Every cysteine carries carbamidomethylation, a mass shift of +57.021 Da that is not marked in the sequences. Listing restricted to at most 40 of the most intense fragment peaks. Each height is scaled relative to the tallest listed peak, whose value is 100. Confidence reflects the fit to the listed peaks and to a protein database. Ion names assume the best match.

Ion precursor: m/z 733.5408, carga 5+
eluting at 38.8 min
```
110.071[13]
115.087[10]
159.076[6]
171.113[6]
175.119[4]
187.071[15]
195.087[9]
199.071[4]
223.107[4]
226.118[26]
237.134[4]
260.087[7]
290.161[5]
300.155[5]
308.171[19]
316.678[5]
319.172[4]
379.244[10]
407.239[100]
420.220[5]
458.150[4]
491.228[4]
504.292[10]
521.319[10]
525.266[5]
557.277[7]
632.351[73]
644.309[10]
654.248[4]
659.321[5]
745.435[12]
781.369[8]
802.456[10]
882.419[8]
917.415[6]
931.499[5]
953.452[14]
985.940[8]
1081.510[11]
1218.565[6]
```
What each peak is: 175.119 = y1; 319.172 = y3; 420.220 = y4; 557.277 = y5; 644.309 = y6; 781.369 = y7; 882.419 = y8; 953.452 = y9; 1081.510 = y10; 1218.565 = y11; 659.321 = y12++; 917.415 = y18++; 985.940 = y19++; 195.087 = b2; 308.171 = b3; 407.239 = b4; 504.292 = b5; 632.351 = b6; 316.678 = b6++; 745.435 = b7; 802.456 = b8; 931.499 = b9; 290.161 = b3-H2O; 379.244 = a4; 159.076 = int. SA; 171.113 = int. GL; 187.071 = int. GE; 226.118 = int. PQ; 237.134 = int. VH; 260.087 = int. SGD; 300.155 = int. LGE; 525.266 = int. PQLGE; 110.071 = Imm-H
Candidate: HGLVPQLGESGDSESTVHGEGSADVHQATHSHTSGR
Assignment confidence: confident
Also possible: none close
Modifications: none
Formula: C149H231N51O58
Monoisotopic mass: 3662.6694 Da
Mass error: -0.5 ppm
Backbone bonds with an ion: 21 of 35
Observed mass: 3662.668 Da
Order not shown by the fragments: H1-G2, S10-V17, G19-D24, S34-G35

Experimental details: Taxon: Homo sapiens. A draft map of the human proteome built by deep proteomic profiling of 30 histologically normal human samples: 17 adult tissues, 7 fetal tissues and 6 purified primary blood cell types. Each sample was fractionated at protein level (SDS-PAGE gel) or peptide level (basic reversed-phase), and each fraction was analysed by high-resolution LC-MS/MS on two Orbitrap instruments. Experimental condition: clinical group: histologically normal; time: adult; material: rectum; extract: basic reversed-phase peptide fractionation; method: basic reversed-phase fractionation, LTQ Orbitrap Elite; fraction: 03. For these spectra the fragmentation method was HCD.